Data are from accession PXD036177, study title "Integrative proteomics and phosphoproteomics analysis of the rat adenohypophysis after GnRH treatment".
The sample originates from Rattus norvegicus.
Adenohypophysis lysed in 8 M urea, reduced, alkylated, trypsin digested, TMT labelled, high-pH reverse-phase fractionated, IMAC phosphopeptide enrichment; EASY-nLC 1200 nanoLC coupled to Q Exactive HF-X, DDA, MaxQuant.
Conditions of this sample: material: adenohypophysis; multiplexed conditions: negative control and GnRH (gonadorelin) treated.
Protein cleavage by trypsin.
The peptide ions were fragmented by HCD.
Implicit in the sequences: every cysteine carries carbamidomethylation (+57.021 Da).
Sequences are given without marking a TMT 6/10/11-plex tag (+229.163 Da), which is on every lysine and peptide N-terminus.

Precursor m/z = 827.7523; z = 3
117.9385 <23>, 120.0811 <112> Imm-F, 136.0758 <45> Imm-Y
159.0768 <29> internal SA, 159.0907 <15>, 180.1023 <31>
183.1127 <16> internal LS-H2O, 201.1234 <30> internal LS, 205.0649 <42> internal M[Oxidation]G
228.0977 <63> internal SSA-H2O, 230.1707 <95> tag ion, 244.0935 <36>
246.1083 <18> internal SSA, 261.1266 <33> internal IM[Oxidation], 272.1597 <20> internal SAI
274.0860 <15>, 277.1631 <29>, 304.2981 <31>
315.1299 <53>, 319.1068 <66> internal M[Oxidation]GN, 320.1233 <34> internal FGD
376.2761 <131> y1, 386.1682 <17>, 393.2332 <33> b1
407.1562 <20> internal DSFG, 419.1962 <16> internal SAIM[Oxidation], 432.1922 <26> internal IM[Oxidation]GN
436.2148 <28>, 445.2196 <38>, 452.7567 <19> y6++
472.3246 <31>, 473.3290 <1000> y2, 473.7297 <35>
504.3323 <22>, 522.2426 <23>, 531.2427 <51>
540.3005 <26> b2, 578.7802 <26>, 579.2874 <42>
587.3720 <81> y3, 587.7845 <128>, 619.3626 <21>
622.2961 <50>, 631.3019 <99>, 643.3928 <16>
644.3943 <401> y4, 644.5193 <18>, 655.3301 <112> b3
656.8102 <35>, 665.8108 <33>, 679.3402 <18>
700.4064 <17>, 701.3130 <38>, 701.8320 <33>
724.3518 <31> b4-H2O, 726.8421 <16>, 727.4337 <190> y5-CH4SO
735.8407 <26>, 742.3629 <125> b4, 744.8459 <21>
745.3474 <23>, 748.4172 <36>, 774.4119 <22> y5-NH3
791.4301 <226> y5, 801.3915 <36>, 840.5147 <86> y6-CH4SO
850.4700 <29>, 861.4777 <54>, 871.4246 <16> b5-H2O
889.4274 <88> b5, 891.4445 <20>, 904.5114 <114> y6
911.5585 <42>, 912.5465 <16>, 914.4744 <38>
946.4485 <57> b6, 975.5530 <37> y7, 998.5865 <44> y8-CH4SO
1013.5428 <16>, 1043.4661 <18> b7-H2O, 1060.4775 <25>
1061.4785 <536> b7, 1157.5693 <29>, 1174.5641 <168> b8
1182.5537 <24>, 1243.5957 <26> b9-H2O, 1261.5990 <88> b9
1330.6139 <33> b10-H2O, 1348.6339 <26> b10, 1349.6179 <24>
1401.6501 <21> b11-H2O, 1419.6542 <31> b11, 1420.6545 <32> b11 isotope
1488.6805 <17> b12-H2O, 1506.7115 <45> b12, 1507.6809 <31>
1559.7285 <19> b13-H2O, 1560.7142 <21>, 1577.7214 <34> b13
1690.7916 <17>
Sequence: YFDSFGDLSSASAIM[Oxidation]GNPK (confidence 0.99)
Modified residues: oxidation on M15
Calculated monoisotopic mass: 2480.2299 Da
Mass error: +2.1 ppm
Cleavages seen: 18 of 18
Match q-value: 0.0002
Order not fixed by the main ion series: none